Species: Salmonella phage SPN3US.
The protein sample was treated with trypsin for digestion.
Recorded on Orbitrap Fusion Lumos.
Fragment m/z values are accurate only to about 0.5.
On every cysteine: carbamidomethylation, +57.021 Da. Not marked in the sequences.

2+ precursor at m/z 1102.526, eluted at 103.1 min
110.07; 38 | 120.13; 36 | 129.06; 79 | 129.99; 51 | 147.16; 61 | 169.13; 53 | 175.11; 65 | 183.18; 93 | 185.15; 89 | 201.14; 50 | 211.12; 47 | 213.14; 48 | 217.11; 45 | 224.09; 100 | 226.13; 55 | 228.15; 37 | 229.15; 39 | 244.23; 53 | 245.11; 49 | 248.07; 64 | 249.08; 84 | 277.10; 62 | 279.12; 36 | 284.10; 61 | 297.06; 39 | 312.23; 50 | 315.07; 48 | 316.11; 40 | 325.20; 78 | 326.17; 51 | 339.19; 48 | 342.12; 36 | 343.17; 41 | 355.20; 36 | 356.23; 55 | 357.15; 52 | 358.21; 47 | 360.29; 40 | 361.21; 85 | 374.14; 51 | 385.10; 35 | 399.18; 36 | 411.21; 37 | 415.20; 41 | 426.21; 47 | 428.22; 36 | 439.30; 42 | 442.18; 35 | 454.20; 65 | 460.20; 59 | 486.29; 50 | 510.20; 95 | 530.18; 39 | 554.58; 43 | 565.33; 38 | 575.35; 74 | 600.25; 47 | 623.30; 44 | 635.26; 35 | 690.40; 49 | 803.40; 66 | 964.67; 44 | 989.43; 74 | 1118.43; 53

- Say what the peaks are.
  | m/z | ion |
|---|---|
| 147.16 | y1 |
| 248.07 | y2 |
| 361.21 | y3 |
| 460.20 | y4 |
| 575.35 | y5 |
| 690.40 | y6 |
| 803.40 | y7 |
| 989.43 | y8 |
| 1118.43 | y9 |
| 964.67 | y16 2+ |
| 277.10 | b2 |
| 374.14 | b3 |
| 129.06 | y1-H2O |
| 120.13 | a1 |
| 249.08 | a2 |

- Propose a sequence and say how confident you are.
  M(ox)EPLNENELEWLDDVLTK
Posterior probability: 99%